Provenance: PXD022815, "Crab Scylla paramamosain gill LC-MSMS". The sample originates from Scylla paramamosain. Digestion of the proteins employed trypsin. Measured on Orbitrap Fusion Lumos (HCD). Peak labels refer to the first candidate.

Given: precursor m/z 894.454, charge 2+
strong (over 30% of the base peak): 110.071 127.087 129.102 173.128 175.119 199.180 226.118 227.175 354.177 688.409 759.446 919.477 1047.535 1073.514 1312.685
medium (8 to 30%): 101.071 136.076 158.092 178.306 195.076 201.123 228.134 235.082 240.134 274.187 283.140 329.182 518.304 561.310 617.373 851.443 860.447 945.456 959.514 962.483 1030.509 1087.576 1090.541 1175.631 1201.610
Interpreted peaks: y1 (175.119); y11 (1312.685); a2 (173.128); int. PQQ (354.177); y7 (860.447); y2 (274.187); immonium Q (101.071); y8 (959.514); b2 (201.123); b3 (329.182); y1-NH3 (158.092); y9 (1087.576)
Candidates:
1) TVQM(ox)PQQVQVTEEVR	0.99
Formula: C74H126N22O27S
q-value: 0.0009
Neutral mass: 1786.893 Da
Cleavage: one end was not made by the enzyme